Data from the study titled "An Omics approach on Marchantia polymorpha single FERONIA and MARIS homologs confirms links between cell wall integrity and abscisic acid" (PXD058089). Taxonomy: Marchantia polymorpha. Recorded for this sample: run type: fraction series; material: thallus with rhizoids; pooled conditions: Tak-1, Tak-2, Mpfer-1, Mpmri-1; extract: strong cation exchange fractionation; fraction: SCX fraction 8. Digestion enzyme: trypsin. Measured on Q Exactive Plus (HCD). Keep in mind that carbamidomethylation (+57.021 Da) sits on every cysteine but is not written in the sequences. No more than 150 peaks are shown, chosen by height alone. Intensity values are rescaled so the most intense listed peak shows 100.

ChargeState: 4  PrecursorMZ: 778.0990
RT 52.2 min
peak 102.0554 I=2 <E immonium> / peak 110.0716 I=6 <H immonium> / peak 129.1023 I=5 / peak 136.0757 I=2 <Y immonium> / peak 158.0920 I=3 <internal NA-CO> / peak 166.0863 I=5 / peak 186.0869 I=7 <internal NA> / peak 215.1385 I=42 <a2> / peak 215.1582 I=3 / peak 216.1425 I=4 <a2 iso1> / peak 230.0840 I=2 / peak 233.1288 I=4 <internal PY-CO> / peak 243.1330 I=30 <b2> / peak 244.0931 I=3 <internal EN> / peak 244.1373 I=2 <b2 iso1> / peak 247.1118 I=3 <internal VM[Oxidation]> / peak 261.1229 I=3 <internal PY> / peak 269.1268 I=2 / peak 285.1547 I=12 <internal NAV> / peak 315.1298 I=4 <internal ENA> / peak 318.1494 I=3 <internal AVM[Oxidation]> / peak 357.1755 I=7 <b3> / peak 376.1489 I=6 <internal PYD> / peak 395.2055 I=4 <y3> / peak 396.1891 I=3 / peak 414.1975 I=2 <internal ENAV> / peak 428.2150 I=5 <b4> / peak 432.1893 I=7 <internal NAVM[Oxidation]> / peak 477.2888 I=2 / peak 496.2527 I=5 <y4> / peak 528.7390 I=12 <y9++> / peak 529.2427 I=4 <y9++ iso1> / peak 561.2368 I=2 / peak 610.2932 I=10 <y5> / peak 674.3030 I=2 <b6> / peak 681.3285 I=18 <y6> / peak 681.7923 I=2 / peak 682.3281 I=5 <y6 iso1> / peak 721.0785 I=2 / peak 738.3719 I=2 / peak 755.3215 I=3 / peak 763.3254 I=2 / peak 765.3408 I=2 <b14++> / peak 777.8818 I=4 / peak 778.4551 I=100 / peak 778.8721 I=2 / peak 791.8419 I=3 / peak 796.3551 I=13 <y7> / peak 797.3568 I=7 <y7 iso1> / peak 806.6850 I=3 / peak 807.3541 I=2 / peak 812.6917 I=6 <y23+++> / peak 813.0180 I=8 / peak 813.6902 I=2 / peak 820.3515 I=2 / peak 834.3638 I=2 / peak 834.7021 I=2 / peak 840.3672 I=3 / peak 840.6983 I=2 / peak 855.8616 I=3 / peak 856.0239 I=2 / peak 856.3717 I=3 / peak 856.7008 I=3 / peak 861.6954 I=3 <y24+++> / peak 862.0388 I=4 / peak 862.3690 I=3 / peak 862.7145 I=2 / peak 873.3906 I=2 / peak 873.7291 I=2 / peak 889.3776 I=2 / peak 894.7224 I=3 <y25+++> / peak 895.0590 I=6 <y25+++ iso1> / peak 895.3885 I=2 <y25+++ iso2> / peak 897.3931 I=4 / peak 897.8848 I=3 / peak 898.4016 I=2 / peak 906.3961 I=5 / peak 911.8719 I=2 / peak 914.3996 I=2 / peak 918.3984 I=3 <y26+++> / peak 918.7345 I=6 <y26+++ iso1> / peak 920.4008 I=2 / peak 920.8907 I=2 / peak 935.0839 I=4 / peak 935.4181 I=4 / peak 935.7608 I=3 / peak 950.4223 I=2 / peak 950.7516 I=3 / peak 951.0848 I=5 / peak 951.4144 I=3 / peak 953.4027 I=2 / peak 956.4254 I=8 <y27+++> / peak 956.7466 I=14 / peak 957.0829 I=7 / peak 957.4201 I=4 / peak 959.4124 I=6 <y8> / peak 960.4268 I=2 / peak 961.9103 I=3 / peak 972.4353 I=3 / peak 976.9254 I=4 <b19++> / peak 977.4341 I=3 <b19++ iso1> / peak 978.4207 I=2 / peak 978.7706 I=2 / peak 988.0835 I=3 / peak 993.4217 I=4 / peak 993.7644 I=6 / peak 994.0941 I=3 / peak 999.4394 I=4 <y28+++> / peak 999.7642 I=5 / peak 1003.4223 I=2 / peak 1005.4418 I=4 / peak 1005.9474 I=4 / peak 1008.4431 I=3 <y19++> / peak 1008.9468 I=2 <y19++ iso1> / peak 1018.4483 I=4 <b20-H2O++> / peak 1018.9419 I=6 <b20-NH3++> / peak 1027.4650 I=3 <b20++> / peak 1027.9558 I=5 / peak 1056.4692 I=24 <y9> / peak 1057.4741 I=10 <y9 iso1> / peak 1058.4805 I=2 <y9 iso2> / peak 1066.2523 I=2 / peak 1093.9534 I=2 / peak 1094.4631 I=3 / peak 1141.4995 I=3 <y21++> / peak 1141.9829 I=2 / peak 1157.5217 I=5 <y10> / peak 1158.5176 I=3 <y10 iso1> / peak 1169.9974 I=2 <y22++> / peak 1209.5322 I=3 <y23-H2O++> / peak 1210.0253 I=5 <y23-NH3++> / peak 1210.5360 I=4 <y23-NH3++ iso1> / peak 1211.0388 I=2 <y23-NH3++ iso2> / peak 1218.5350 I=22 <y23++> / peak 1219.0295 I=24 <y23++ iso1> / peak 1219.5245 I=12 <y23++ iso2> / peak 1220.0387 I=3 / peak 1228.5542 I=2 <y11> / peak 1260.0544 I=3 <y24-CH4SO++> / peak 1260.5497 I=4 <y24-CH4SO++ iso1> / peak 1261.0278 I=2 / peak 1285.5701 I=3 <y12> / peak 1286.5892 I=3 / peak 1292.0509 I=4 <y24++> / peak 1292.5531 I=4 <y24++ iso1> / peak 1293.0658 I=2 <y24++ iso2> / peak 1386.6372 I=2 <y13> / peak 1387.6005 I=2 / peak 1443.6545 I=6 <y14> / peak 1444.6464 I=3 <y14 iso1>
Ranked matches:
#1 IENAVM[Oxidation]PGHEYGNTHGTGATPYDANTGRY - 99%
Calculated monoisotopic mass: 3108.3632 Da; Explained intensity: 58%; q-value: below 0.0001; Measured neutral mass: 3108.367 Da